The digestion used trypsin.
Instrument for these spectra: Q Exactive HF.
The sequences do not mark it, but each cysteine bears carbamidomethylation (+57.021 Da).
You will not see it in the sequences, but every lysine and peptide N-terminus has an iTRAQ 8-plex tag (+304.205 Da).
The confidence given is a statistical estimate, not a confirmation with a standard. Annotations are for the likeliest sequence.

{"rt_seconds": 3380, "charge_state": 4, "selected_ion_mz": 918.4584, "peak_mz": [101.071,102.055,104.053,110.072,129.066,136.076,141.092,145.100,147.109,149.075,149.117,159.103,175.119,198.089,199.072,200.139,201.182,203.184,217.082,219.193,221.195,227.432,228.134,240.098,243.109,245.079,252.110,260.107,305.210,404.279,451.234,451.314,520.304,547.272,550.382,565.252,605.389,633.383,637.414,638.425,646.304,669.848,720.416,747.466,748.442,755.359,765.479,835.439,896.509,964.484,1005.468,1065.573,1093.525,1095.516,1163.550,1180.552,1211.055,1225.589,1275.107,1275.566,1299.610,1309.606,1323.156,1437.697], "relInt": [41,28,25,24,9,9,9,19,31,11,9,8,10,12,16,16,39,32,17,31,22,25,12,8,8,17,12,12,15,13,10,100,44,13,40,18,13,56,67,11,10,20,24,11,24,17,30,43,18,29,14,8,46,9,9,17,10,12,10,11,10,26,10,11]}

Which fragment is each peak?
101.071 = imm Q | 102.055 = imm E | 104.053 = imm M | 110.072 = imm H | 199.072 = internal ES-H2O | 200.139 = internal NI-CO | 217.082 = internal ES | 228.134 = internal NI | 243.109 = internal QN | 252.110 = internal HN | 260.107 = internal MQ | 305.210 = tag ion | 451.314 = y1 | 520.304 = b2 | 550.382 = y2 | 605.389 = a3 | 633.383 = b3 | 637.414 = y3 | 720.416 = b4 | 747.466 = y4-H2O | 748.442 = y4-NH3 | 765.479 = y4 | 835.439 = b5 | 896.509 = y5 | 964.484 = b6 | 1093.525 = b7 | 1180.552 = b8 | 1309.606 = b9

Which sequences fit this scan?
TNISDEESEQATEM[Oxidation]LVHNAQNLMQSVK
P(correct): 95%
Alternatives: nothing close

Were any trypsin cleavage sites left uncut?
No site was missed.

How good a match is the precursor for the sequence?
Theoretical m/z = 918.4592, thus error = -0.8 ppm.